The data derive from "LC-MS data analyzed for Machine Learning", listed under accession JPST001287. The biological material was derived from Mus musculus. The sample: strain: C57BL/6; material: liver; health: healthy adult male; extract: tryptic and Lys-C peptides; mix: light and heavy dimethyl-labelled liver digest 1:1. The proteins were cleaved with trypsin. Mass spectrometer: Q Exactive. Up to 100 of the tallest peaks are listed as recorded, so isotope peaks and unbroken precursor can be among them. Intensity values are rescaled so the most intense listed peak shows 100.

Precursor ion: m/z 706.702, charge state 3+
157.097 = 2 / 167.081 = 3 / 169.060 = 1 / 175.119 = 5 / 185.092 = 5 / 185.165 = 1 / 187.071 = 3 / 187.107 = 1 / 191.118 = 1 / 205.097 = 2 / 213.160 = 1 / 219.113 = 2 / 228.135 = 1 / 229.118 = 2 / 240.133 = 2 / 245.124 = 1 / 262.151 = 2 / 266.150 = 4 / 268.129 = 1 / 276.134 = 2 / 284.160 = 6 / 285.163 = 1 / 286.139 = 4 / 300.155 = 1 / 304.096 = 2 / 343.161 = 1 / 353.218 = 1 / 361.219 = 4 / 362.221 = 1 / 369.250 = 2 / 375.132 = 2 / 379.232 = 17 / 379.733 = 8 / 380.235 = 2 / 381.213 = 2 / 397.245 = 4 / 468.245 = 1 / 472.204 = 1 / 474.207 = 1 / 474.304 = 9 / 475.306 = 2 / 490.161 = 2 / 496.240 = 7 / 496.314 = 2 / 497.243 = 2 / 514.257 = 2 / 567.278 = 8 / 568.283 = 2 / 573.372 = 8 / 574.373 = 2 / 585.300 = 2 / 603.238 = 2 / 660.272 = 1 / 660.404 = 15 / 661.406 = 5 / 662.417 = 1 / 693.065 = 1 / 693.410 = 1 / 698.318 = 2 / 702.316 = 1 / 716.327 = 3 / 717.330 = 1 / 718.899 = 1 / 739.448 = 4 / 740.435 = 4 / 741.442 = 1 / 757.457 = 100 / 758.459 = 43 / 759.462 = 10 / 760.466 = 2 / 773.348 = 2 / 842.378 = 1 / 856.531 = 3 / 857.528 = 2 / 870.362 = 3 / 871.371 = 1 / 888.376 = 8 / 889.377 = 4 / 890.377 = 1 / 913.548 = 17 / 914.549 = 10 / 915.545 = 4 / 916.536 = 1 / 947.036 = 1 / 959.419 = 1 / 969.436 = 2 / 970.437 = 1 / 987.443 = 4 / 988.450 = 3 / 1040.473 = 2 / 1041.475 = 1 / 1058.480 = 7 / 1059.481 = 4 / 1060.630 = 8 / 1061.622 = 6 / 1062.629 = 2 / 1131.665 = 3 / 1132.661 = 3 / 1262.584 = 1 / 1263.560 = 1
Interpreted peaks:
y7: 757.457
y7 isotope: 758.459
y7^2+: 379.232
y9: 913.548
y6: 660.404
y9 isotope: 914.549
y7 2nd isotope: 759.462
y4: 474.304
y5: 573.372
b9: 888.376
b6-H2O: 567.278
y7^2+ isotope: 379.733
b11: 1058.480
b5-H2O: 496.240
VPS internal: 284.160
y1: 175.119
y6 isotope: 661.406
PS internal: 185.092
y3: 361.219
VPS-H2O internal: 266.150
PSVI internal: 397.245
y7-NH3: 740.435
b10: 987.443
b11 isotope: 1059.481
b9 isotope: 889.377
b3: 286.139
y7-H2O: 739.448
y9 2nd isotope: 915.545
b2: 187.071
y8: 856.531
b10 isotope: 988.450
PS-H2O internal: 167.081
b9-H2O: 870.362
b7: 716.327
GV internal: 157.097
y4 isotope: 475.306
FG internal: 205.097
y2: 262.151
y5 isotope: 574.373
b6-H2O isotope: 568.283
PSVIV internal: 496.314
AFG internal: 276.134
b11-H2O: 1040.473
b10-H2O: 969.436
b8: 773.348
b7-H2O: 698.318
y7^2+ 2nd isotope: 380.235
LD internal: 229.118
b5-H2O isotope: 497.243
b5: 514.257
DAMG internal: 375.132
y7 3rd isotope: 760.466
AF internal: 219.113
MGD internal: 304.096
b4-H2O: 381.213
y8 isotope: 857.528
b9 2nd isotope: 890.377
b13: 1262.584
y2-NH3: 245.124
AF-CO internal: 191.118
LDA internal: 300.155
VL-CO internal: 185.165
y7-NH3 isotope: 741.442
GDVA internal: 343.161
VL internal: 213.160
b2-H2O: 169.060
b7 isotope: 717.330
y3 isotope: 362.221
b3-H2O: 268.129
SV internal: 187.107
b10-H2O isotope: 970.437
b11-H2O isotope: 1041.475
b9-H2O isotope: 871.371
VPS internal isotope: 285.163
Peptide call: EGVLDAMGDVAFGVPSVIVSR (prob. 99%)
Source protein: Carboxylesterase 1F (Ces1f, Q91WU0); Measured neutral mass: 2117.084 Da; Order not shown by the fragments: E1-G2, L4-D5, A6-M7